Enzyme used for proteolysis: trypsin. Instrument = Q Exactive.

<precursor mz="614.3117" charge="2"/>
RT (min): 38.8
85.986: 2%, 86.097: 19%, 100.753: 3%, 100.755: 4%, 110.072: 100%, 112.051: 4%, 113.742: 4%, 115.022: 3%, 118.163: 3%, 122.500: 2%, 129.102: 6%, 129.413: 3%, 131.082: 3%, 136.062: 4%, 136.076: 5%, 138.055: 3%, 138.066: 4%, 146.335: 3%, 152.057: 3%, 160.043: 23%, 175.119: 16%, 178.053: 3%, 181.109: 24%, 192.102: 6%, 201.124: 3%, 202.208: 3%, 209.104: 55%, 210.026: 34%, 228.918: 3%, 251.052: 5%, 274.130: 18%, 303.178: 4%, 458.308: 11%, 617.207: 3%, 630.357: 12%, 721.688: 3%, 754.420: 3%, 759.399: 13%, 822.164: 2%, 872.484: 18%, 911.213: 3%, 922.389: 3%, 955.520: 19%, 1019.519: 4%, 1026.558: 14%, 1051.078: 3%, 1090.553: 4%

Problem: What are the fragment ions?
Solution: {"86.10": "immonium L/I", "110.07": "immonium H", "175.12": "y1", "181.11": "a2", "209.10": "b2", "458.31": "y4", "630.36": "y6", "759.40": "y7", "872.48": "y8", "955.52": "y9-64", "1019.52": "y9", "1026.56": "y10-64", "1090.55": "y10"}

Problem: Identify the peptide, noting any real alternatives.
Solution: {"HAM(ox)IEGDVIAR": "confident, 99%"}

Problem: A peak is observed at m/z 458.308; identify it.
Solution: The m/z 458.308 peak is y4, meaning the last 4 residues (VIAR), charge 1+.

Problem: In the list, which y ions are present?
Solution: y1, y4, y6, y7, y8, y9 and y10.

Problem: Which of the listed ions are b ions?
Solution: b2.